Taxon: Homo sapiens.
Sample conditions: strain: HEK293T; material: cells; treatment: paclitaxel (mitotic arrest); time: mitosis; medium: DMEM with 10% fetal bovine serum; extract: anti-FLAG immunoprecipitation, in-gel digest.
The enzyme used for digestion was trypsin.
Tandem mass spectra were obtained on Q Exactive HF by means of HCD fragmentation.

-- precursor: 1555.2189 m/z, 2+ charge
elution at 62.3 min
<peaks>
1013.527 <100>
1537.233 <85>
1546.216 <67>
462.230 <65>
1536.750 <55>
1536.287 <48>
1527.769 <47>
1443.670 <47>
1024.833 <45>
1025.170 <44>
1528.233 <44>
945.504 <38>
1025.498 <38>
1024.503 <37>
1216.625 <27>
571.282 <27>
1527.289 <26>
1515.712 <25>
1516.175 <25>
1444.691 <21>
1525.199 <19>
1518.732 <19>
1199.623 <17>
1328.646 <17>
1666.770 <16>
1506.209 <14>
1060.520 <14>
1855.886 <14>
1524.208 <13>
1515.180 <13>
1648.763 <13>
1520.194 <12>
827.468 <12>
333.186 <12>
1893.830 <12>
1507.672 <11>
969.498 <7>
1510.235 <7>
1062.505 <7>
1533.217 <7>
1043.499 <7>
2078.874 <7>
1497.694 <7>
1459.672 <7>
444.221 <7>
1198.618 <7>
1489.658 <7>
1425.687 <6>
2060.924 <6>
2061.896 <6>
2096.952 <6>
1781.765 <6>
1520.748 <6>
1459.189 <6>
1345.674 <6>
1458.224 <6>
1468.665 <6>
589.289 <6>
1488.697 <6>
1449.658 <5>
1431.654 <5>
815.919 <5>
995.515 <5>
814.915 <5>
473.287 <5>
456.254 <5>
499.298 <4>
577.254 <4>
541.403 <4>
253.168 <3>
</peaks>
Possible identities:
1) GELRDTILDWEDSLPDRDLALADEASR + a calcium ion in place of two protons (+37.947 Da) (site open) (toss-up)
Precursor neutral mass: 3108.423 Da
Peak identities:
b9 1013.53
precursor-H2O 2+ 1546.22
y4 462.23
b12 1443.67
y9 945.50
y11 1216.63
b5 571.28
b10 1199.62
b11 1328.65
y15 1666.77
y10 1060.52
y15-H2O 1648.76
y3 333.19
b16 1893.83
y10-NH3 1043.50
y18-H2O 2078.87
b26-NH3 2+ 1459.67
y4-H2O 444.22
y11-H2O 1198.62
b12-H2O 1425.69
y18 2096.95
y16 1781.77
b26-H2O 2+ 1459.19
b9-H2O 995.52
b4 456.25
y5 577.25